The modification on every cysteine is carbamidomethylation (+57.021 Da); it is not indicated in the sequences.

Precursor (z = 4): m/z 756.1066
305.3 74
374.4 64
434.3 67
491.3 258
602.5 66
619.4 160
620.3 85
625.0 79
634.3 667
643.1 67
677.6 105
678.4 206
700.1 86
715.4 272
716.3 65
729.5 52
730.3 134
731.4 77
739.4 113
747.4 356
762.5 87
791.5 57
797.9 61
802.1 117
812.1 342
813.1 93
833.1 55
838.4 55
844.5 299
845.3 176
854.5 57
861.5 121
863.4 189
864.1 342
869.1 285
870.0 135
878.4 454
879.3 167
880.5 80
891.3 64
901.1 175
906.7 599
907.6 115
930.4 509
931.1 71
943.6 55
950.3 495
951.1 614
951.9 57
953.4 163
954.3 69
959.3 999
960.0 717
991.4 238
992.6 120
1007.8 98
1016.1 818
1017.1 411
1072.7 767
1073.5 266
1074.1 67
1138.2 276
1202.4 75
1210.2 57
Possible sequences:
1) KYEYNGPRDETGIVNYMIMQQGEASK (secure)
Modified residues: none | Molecular formula: C130H201N35O44S2 | Theoretical neutral mass: 3020.4008 Da | Mass error: -1.2 ppm | Bonds covered: 15 of 25 | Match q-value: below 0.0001 | Residues whose order the peaks leave open: K1-R8, D9-T11, G12-I13
Fragment assignments:
  305.3 y3
  374.4 y7^2
  434.3 y4
  491.3 y5
  619.4 y6
  620.3 y6 iso1
  634.3 b16^3
  677.6 b11^2
  715.4 b18^3
  729.5 y7-H2O
  730.3 y7-NH3
  731.4 y7-NH3 iso1
  747.4 y7
  762.5 b13^2
  802.1 b20^3
  812.1 b14^2
  844.5 b21^3
  869.1 b15^2
  878.4 y8
  879.3 y8 iso1
  906.7 b23^3
  930.4 b24^3
  950.3 y17^2 or b16^2
  959.3 b25^3
  991.4 y9
  992.6 y9 iso1
  1007.8 y18^2
  1016.1 b17^2
  1072.7 b18^2
  1138.2 b19^2
  1202.4 b20^2

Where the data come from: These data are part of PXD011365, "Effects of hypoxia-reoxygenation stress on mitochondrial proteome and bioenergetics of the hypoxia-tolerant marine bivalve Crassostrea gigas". The sample is from Magallana gigas. Sample details: material: gill mitochondria; extract: phosphoprotein-enriched mitochondrial proteins. Digestion: trypsin. Fragments were measured at unit resolution, so match them within 0.5 m/z.